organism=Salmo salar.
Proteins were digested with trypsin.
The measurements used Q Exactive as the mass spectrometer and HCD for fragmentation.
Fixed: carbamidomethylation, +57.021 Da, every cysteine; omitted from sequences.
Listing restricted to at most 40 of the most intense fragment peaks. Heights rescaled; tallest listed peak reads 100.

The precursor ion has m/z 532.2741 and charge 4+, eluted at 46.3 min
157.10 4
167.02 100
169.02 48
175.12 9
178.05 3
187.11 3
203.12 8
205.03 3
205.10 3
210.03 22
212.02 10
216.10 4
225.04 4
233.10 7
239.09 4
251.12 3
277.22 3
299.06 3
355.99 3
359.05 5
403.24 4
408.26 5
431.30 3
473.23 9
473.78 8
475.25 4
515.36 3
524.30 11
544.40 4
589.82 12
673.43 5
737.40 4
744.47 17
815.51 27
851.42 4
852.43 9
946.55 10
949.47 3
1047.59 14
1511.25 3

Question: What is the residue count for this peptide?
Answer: Number of residues: 19.

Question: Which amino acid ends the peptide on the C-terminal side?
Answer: The residue is arginine (R).

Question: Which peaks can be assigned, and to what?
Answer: y1 at 175.12, y7++ at 408.26, y3 at 431.30, b5 at 473.23, y8++ at 473.78, y9++ at 524.30, y4 at 544.40, y10++ at 589.82, y5 at 673.43, y6 at 744.47, y7 at 815.51, y8 at 946.55, y9 at 1047.59

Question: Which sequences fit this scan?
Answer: SATNVEQAFMTMAAEIKKR
ID confidence: confident
Also possible: n/a

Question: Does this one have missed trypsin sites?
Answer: Yes, 2; the enzyme did not cut after K17 and K18.

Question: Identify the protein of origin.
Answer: Ras-related protein ORAB-1 (LOC106585917, A0A1S3PKG8), residues 154 to 172; the same sequence is also encoded elsewhere (other genes: 1).

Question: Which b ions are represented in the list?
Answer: b5.